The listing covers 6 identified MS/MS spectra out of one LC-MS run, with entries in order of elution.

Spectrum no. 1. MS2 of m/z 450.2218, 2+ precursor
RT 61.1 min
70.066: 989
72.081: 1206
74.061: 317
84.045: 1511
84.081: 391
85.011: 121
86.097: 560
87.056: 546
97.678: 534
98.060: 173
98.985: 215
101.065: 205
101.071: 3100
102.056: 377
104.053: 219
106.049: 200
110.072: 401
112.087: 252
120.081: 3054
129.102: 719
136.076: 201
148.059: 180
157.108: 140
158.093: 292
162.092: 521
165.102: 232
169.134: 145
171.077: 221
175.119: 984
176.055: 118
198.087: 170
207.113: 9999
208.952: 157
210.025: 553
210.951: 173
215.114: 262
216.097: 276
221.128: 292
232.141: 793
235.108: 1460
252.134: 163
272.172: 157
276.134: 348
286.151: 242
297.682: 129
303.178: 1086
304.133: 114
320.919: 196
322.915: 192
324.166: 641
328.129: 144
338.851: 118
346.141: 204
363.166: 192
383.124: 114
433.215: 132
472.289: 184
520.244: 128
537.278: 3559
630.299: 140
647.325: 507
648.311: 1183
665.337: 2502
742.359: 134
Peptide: SFQSFAGR (confidence 99%)
Bond coverage: 5 of 7
Source protein: Uncharacterized protein (LtaPh_3205800, A0A640KQT1)
Protein positions: 114-121
Species: Leishmania tarentolae
Annotation:
* 175.119 = y1 +R
* 232.141 = y2 +G
* 303.178 = y3 +A
* 537.278 = y5 +SF
* 665.337 = y6 +Q
* 235.108 = b2 +SF
* 363.166 = b3 +Q
* 157.108 = y1-H2O
* 158.093 = y1-NH3
* 215.114 = y2-NH3
* 286.151 = y3-NH3
* 647.325 = y6-H2O
* 648.311 = y6-NH3
* 324.166 = y6-H2O^2
* 346.141 = b3-NH3
* 207.113 = a2
* 198.087 = int(QS-H2O)
* 216.097 = int(QS)
* 276.134 = int(FQ)
* 84.045 = Imm-Q-NH3
* 101.071 = Imm-Q
* 112.087 = Imm-R-NH3
* 120.081 = Imm-F

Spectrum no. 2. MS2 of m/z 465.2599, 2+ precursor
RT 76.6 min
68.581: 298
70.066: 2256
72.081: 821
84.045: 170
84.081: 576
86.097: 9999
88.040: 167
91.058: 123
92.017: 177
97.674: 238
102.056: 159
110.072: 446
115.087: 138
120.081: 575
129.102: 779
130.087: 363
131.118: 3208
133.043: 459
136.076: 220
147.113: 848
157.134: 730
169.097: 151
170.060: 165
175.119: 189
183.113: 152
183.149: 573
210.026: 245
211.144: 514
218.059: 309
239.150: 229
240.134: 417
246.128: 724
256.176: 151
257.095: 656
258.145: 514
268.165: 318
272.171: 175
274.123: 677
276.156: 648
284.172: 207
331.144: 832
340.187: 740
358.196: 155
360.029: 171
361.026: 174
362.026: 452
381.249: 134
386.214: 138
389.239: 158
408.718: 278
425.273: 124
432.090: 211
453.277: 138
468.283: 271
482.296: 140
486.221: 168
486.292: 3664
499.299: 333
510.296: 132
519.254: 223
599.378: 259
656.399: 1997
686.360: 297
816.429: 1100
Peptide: LC[Carbamidomethyl]GLPLEK (confidence 99%)
Bond coverage: 7 of 7
Source protein: Mitochondrial RNA binding complex 1 subunit (LtaPh_2119400, A0A640KLW5)
Protein positions: 191-198
Species: Leishmania tarentolae
Annotation:
* 147.113 = y1 +K
* 276.156 = y2 +E
* 389.239 = y3 +L
* 486.292 = y4 +P
* 599.378 = y5 +L
* 656.399 = y6 +G
* 816.429 = y7 +C[Carbamidomethyl]
* 408.718 = y7^2
* 274.123 = b2 +LC[Carbamidomethyl]
* 331.144 = b3 +G
* 129.102 = y1-H2O
* 130.087 = y1-NH3
* 258.145 = y2-H2O
* 468.283 = y4-H2O
* 246.128 = a2
* 183.149 = int(LP-CO)
* 211.144 = int(LP)
* 218.059 = int(C[Carbamidomethyl]G)
* 268.165 = int(GLP)
* 340.187 = int(PLE)
* 381.249 = int(GLPL)
* 70.066 = Imm-P
* 84.045 = Imm-E-H2O
* 84.081 = Imm-K-NH3
* 86.097 = Imm-L/I
* 102.056 = Imm-E
* 133.043 = Imm-C(cam)

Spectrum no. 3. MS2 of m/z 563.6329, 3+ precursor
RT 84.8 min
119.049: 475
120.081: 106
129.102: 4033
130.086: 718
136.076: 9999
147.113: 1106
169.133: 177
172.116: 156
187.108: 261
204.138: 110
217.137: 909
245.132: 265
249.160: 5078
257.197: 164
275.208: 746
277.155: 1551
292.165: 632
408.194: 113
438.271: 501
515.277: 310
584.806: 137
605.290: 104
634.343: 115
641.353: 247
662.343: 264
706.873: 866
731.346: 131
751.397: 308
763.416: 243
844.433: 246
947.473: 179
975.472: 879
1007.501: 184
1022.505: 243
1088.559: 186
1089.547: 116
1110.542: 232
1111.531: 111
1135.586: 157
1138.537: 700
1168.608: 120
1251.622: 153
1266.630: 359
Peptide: YLMINRFPSEYKK (confidence 99%)
Bond coverage: 8 of 12
Source protein: Uncharacterized protein (LtaPh_2409100, A0A640KI98)
Protein positions: 124-136
Species: Leishmania tarentolae
Annotation:
* 147.113 = y1 +K
* 275.208 = y2 +K
* 438.271 = y3 +Y
* 751.397 = y6 +PSE
* 1168.608 = y9 +NRF
* 584.806 = y9^2
* 641.353 = y10^2 +I
* 706.873 = y11^2 +M
* 763.416 = y12^2 +L
* 277.155 = b2 +YL
* 408.194 = b3 +M
* 1251.622 = b10
* 129.102 = y1-H2O
* 130.086 = y1-NH3
* 257.197 = y2-H2O
* 249.160 = a2
* 217.137 = int(LM-CO)
* 245.132 = int(LM)
* 292.165 = int(YK)
* 515.277 = int(MINR)
* 605.290 = int(PSEYK)
* 120.081 = Imm-F
* 136.076 = Imm-Y

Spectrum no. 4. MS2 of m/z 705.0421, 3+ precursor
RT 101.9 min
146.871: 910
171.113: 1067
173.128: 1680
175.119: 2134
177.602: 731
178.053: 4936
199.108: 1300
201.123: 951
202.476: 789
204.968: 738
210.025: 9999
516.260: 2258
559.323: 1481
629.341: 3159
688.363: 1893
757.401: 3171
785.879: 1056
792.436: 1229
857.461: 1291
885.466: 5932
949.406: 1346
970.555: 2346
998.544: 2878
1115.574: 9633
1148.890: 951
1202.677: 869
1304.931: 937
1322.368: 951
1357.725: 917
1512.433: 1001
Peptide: RVMELQQLPTTQEGDVLR (confidence 90%)
Bond coverage: 8 of 17
Source protein: Uncharacterized protein (LtaPh_2316300, A0A640KGG8)
Protein positions: 423-440
Species: Leishmania tarentolae
Annotation:
* 175.119 = y1 +R
* 559.323 = y5
* 688.363 = y6 +E
* 1115.574 = y10
* 516.260 = b4
* 629.341 = b5 +L
* 757.401 = b6 +Q
* 885.466 = b7 +Q
* 998.544 = b8 +L
* 857.461 = a7
* 970.555 = a8
* 171.113 = int(PT-CO)
* 199.108 = int(PT)

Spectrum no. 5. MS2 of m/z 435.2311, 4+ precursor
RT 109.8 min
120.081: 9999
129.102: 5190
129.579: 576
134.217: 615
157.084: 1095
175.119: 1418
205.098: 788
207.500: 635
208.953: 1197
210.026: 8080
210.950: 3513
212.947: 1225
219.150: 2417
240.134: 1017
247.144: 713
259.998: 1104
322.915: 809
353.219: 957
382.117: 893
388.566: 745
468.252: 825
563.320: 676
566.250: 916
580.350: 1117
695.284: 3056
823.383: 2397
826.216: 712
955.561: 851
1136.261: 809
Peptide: EKLNLAFVKEEMMR (confidence 90%)
Bond coverage: 5 of 13
Source protein: Uncharacterized protein (LtaPh_3215351, A0A640KQ23)
Protein positions: 34-47
Species: Leishmania tarentolae
Annotation:
* 175.119 = y1 +R
* 566.250 = y4 +EMM
* 695.284 = y5 +E
* 823.383 = y6 +K
* 129.579 = b2^2 +EK
* 240.134 = b2-H2O
* 353.219 = b3-H2O
* 468.252 = b4-NH3
* 580.350 = b5-H2O
* 219.150 = int(FV-CO)
* 247.144 = int(FV)
* 120.081 = Imm-F

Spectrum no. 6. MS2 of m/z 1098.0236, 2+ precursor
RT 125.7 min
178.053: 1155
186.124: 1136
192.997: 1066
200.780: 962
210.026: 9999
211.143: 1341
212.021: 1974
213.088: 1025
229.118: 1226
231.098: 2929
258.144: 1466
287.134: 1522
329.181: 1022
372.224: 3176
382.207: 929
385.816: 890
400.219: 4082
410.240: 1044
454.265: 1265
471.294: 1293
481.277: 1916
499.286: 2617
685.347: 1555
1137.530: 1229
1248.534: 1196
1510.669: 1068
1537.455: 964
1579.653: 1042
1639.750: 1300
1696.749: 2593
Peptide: AASGLVGEMLETESGKDATVET (confidence 90%)
Bond coverage: 6 of 21
Source protein: Major vault protein (LtaPh_3618500, A0A640KVT9)
Protein positions: 868-889
Species: Leishmania tarentolae
Annotation:
* 1137.530 = y11
* 1510.669 = y14 +MLE
* 1639.750 = y15 +E
* 1696.749 = y16 +G
* 287.134 = b4
* 400.219 = b5 +L
* 499.286 = b6 +V
* 685.347 = b8 +GE
* 231.098 = y2-H2O
* 1248.534 = y12-H2O
* 382.207 = b5-H2O
* 481.277 = b6-H2O
* 372.224 = a5
* 471.294 = a6
* 186.124 = int(GK)
* 229.118 = int(VE)
* 258.144 = int(SGL)
* 329.181 = int(ASGL)

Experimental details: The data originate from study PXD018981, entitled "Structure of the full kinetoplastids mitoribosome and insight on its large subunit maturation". Organisms in this study: Leishmania tarentolae and Trypanosoma cruzi cruzi. The digestion used trypsin. Which instrument and fragmentation? Q Exactive and HCD.